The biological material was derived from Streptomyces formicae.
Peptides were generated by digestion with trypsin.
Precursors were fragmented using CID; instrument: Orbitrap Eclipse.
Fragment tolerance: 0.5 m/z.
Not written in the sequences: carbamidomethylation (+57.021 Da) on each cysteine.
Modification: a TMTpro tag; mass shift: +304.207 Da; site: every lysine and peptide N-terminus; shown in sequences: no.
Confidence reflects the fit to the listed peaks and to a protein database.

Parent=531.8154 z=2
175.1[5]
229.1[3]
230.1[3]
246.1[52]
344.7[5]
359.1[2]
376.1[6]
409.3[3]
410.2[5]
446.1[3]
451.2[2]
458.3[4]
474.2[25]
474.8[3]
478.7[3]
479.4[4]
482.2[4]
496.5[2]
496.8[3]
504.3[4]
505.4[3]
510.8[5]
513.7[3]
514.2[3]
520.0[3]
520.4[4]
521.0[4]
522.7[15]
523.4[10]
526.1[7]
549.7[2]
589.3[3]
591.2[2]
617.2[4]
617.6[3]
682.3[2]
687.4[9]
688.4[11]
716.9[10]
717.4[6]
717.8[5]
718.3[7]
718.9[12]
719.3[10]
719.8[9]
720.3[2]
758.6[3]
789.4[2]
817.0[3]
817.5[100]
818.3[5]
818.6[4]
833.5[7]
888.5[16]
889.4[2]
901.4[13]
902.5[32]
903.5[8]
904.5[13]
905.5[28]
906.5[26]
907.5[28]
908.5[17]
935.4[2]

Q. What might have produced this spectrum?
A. AQLAEAR
Probability correct: 98%
Not ruled out: none

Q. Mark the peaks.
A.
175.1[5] [y1]
229.1[3] [unassigned]
230.1[3] [unassigned]
246.1[52] [y2]
344.7[5] [unassigned]
359.1[2] [unassigned]
376.1[6] [unassigned]
409.3[3] [unassigned]
410.2[5] [unassigned]
446.1[3] [unassigned]
451.2[2] [unassigned]
458.3[4] [unassigned]
474.2[25] [unassigned]
474.8[3] [unassigned]
478.7[3] [unassigned]
479.4[4] [unassigned]
482.2[4] [unassigned]
496.5[2] [unassigned]
496.8[3] [unassigned]
504.3[4] [b2]
505.4[3] [unassigned]
510.8[5] [unassigned]
513.7[3] [unassigned]
514.2[3] [unassigned]
520.0[3] [unassigned]
520.4[4] [unassigned]
521.0[4] [unassigned]
522.7[15] [precursor-H2O++]
523.4[10] [unassigned]
526.1[7] [unassigned]
549.7[2] [unassigned]
589.3[3] [unassigned]
591.2[2] [unassigned]
617.2[4] [unassigned]
617.6[3] [unassigned]
682.3[2] [unassigned]
687.4[9] [y6]
688.4[11] [b4]
716.9[10] [unassigned]
717.4[6] [unassigned]
717.8[5] [unassigned]
718.3[7] [unassigned]
718.9[12] [unassigned]
719.3[10] [unassigned]
719.8[9] [unassigned]
720.3[2] [unassigned]
758.6[3] [unassigned]
789.4[2] [a5]
817.0[3] [unassigned]
817.5[100] [b5]
818.3[5] [unassigned]
818.6[4] [unassigned]
833.5[7] [unassigned]
888.5[16] [b6]
889.4[2] [b6 13C]
901.4[13] [unassigned]
902.5[32] [unassigned]
903.5[8] [unassigned]
904.5[13] [unassigned]
905.5[28] [unassigned]
906.5[26] [unassigned]
907.5[28] [unassigned]
908.5[17] [unassigned]
935.4[2] [unassigned]

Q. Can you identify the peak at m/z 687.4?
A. Assignment for m/z 687.4: y6, i.e. the last 6 residues (QLAEAR), charge 1+.

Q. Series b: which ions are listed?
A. b2, b4, b5 and b6.

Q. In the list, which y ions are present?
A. y1, y2 and y6.

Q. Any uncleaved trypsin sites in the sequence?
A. No, none.